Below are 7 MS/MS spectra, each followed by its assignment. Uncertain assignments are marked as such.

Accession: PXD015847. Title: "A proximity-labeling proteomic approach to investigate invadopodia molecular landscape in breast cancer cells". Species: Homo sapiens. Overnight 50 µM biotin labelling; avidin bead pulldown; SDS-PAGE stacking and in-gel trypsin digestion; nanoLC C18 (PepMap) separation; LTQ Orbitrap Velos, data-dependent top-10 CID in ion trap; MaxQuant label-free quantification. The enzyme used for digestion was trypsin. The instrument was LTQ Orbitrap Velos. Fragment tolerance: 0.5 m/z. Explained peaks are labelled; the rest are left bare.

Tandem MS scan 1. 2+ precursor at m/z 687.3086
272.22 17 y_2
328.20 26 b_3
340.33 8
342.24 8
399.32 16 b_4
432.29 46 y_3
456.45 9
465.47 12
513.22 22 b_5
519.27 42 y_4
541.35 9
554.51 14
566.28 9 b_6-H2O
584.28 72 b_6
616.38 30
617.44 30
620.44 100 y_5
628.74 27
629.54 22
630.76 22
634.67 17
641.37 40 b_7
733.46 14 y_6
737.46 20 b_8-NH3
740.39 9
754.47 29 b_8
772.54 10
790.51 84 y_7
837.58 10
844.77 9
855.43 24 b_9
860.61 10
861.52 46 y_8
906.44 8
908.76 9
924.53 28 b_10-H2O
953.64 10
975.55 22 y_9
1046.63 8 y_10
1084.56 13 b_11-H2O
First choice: (+26)-DADANAGLTSC(cam)PR
Chance of being right: 90%
Modified residues: an acetaldehyde adduct on the N-terminus and carbamidomethylation on C11 | Intensity explained: 71% | Order taken from the database: D1-D3, P12-R13

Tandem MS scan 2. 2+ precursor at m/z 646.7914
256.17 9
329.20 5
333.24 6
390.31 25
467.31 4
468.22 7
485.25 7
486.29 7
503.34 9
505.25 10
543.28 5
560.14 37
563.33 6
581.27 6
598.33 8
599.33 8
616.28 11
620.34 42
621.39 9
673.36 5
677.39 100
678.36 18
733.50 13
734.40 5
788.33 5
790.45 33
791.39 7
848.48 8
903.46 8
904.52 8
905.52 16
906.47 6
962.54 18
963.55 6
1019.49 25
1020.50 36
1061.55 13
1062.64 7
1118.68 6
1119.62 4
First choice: unidentified

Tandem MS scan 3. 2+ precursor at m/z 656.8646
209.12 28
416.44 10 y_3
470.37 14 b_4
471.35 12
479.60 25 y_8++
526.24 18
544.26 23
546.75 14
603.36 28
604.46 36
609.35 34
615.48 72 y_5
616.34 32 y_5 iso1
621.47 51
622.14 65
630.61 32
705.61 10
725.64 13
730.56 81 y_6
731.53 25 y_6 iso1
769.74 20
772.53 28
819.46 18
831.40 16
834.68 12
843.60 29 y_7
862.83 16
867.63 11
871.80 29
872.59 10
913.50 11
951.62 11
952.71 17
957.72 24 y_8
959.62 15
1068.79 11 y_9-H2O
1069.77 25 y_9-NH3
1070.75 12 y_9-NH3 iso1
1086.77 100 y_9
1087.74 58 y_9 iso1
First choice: (ac)-LAENIDAQLKR
Chance of being right: 80%

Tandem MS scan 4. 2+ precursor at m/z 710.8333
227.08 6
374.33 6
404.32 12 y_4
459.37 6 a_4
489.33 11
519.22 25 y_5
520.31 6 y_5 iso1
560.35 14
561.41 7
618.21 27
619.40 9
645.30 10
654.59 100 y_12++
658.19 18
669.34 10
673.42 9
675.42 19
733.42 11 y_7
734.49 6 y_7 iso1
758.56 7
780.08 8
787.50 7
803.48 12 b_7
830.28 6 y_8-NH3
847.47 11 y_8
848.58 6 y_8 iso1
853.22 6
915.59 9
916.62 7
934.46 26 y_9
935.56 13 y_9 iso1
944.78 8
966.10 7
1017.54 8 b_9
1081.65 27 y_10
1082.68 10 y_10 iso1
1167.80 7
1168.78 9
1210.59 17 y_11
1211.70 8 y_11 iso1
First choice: IPEFSNDVN(deam)GEAK
Chance of being right: 99%
Modified residues: deamidation on N9 | Intensity explained: 58% | Order taken from the database: G10-K13

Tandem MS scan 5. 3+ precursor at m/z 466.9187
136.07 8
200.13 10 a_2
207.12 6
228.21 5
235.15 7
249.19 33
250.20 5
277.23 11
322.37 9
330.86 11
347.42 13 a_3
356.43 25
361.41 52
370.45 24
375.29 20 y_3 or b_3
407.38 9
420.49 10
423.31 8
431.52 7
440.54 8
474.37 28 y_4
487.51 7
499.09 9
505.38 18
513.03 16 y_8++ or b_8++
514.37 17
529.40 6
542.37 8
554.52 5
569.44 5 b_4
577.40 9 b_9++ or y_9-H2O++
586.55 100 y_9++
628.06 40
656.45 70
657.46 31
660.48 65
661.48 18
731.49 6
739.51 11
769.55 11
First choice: KVM(ox)H(cam)LQDVEVK
Chance of being right: 25%
Alternatives: KVM(ox)HLQD(cam)VEVK, 10%

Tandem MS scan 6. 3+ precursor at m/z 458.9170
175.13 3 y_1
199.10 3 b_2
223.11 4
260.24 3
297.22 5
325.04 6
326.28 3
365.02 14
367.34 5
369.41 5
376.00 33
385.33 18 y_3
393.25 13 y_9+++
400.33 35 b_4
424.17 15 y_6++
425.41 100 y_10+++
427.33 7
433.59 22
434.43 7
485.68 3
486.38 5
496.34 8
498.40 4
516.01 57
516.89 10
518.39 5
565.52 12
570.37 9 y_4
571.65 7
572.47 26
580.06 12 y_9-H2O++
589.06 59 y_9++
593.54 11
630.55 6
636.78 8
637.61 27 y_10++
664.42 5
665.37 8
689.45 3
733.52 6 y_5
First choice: TPSNELYK(cam)PLR
Chance of being right: 70%

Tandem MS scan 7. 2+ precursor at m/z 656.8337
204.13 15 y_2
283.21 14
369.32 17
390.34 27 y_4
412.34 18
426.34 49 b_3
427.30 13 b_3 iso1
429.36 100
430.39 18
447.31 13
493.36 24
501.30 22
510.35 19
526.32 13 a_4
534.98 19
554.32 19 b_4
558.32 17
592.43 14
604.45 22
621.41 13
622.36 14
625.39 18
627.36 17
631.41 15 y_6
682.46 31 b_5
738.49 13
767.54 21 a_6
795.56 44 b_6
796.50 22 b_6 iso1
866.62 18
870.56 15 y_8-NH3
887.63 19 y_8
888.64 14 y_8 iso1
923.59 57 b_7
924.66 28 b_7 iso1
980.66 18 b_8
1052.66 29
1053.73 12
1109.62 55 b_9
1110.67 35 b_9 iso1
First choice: RPD(cam)QQLQGEGK
Chance of being right: 35%
Alternatives: (cam)-RPDQQLQGEGK, 35%